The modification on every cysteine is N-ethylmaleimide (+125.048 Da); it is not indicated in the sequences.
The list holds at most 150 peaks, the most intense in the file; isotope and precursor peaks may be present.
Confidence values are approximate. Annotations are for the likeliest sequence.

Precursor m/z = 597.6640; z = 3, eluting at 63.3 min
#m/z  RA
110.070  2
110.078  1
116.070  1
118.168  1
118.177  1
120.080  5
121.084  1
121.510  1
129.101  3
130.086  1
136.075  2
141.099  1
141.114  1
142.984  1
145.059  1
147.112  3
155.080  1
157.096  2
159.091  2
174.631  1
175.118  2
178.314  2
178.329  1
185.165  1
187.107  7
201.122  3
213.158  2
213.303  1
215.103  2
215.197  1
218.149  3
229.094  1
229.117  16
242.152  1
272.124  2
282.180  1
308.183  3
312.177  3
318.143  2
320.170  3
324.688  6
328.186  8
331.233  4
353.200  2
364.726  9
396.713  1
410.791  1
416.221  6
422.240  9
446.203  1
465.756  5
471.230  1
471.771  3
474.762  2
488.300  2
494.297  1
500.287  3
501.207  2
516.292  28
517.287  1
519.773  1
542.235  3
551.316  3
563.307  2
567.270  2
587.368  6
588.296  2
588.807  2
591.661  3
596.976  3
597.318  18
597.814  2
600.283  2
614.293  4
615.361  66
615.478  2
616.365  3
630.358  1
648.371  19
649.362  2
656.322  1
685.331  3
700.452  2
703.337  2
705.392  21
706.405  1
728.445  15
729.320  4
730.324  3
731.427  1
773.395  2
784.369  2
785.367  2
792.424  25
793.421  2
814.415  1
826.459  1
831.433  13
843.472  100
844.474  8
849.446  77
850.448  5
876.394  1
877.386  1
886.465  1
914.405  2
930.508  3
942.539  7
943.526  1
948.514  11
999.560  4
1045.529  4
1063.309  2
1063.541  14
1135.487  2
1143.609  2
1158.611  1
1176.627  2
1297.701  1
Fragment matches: 147.11 y1, 218.15 y2, 331.23 y3, 494.30 y4, 551.32 y5, 648.37 y6, 324.69 y6(2+), 705.39 y7, 353.20 y7(2+), 792.42 y8, 396.71 y8(2+), 849.45 y9, 948.51 y10, 474.76 y10(2+), 1063.54 y11, 1176.63 y12, 320.17 b2, 516.29 b4, 615.36 b5, 308.18 b5(2+), 728.45 b6, 364.73 b6(2+), 843.47 b7, 422.24 b7(2+), 942.54 b8, 471.77 b8(2+), 999.56 b9, 500.29 b9(2+), 1143.61 b11, 1297.70 b13, 129.10 y1-H2O, 130.09 y1-NH3, 201.12 y2-NH3, 831.43 y9-H2O, 416.22 y9-H2O(2+), 930.51 y10-H2O, 465.76 y10-H2O(2+), 1045.53 y11-H2O, 1158.61 y12-H2O, 563.31 b11-H2O(2+), 488.30 a4, 587.37 a5, 700.45 a6, 591.66 prec-H2O(3+), 145.06 internal GS, 155.08 internal GP, 157.10 internal VG, 185.17 internal VL-CO, 187.11 internal DV-CO, 213.16 internal VL, 215.10 internal DV, 229.12 internal LD, 272.12 internal DVG, 318.14 internal PGY, 328.19 internal VLD, 136.08 Y immonium, 616.37 b5 isotope, 793.42 y8 isotope, 844.47 b7 isotope, 850.45 y9 isotope
Candidates, best first: {"RYPVVLDVGSGPGYLAK": "99%"}
Molecular formula: C83H131N21O23
Precursor mass error: -1.4 ppm
Share of listed intensity explained: 83%
Backbone bonds with an ion: 14 of 16

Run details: Organisms in this study: Yarrowia lipolytica and Rhodotorula toruloides. Sample conditions: strain: IFO0880; material: cells; method: label-free data-dependent acquisition, Orbitrap Fusion Lumos. Proteolysis: trypsin. Fragmented by HCD.